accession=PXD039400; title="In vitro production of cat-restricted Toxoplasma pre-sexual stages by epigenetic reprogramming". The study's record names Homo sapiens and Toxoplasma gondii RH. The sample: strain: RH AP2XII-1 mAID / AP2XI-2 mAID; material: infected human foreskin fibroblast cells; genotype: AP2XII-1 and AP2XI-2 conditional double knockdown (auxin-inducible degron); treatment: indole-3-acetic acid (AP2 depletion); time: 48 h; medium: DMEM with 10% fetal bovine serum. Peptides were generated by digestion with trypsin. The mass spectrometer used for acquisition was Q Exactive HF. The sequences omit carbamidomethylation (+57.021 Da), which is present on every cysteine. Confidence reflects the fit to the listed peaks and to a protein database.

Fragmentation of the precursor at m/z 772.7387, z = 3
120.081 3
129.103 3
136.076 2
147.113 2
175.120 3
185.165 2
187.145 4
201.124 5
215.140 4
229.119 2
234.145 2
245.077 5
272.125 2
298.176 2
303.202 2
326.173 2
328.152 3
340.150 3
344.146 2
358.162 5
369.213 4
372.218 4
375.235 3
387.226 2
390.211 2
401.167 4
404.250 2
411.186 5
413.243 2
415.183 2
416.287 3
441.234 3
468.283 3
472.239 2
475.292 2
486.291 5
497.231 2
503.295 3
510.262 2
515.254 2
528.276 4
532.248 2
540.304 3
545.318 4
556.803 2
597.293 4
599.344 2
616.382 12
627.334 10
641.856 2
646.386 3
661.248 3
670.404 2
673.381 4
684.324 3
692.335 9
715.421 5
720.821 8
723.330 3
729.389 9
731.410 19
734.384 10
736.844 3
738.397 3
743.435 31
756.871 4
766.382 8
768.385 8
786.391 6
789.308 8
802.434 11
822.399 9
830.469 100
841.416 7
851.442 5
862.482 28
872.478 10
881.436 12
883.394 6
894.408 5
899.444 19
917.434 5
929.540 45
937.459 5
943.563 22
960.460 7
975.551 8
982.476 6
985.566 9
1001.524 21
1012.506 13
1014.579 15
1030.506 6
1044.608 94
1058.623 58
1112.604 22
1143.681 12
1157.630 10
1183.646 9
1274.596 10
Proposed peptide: TLTAVQDGMLEDIVSPTEIVGK, confident, 99%
Formula: C100H170N24O36S; Calculated mass: 2315.1930 Da
Matched peaks:
m/z 147.113: y1+
m/z 303.202: y3+
m/z 416.287: y4+
m/z 646.386: y6+
m/z 743.435: y7+
m/z 372.218: y7++
m/z 830.469: y8+
m/z 929.540: y9+
m/z 1157.630: y11+
m/z 215.140: b2+
m/z 387.226: b4+
m/z 486.291: b5+
m/z 729.389: b7+
m/z 786.391: b8+
m/z 917.434: b9+
m/z 1030.506: b10+
m/z 1274.596: b12+
m/z 129.103: y1-H2O+
m/z 298.176: b3-H2O+
m/z 369.213: b4-H2O+
m/z 468.283: b5-H2O+
m/z 768.385: b8-H2O+
m/z 899.444: b9-H2O+
m/z 1012.506: b10-H2O+
m/z 187.145: a2+
m/z 328.152: int PTE
m/z 340.150: int LED-H2O
m/z 358.162: int LED
m/z 415.183: int SPTE
m/z 441.234: int PTEI
m/z 540.304: int PTEIV